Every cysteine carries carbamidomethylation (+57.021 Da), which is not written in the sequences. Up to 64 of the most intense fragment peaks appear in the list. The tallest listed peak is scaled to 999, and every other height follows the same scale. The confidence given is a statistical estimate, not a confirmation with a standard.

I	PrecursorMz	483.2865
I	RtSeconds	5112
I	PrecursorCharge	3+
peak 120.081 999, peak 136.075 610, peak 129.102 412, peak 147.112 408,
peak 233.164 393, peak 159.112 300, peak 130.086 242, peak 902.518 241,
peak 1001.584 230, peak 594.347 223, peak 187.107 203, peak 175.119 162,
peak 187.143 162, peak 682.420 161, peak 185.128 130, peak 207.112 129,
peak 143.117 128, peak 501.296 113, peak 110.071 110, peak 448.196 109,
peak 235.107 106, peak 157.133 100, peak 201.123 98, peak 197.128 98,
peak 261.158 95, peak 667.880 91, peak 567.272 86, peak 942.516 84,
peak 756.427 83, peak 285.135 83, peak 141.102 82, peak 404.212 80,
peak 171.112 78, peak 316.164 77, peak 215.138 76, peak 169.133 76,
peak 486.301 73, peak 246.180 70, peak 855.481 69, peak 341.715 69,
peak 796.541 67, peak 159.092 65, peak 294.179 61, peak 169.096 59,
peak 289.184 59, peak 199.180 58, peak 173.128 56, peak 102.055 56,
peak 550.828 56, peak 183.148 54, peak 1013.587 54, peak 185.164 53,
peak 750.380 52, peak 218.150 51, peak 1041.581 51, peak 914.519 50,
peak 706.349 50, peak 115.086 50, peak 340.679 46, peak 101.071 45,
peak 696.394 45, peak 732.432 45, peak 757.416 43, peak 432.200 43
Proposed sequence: IFSVVGARPQFVK (99%)
Calculated mass: 1446.8347 Da | Precursor mass error: +2.0 ppm | Bond coverage: 8 of 12 | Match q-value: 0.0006 | Neutral mass: 1446.838 Da | Residues the ladder does not order: G6-Q10
Ions assigned: imm. F 120.08; y1-H2O 129.10; y1 147.11; a2 233.16; y1-NH3 130.09; y8 902.52; y9 1001.58; y11^2 594.35; y9^2 501.30; y3^2 197.13; b2 261.16; y12^2 667.88; y2 246.18; y10^2 550.83; imm. Q 101.07

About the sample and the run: Cleaved with trypsin. Run on Q Exactive Plus, fragmented with HCD.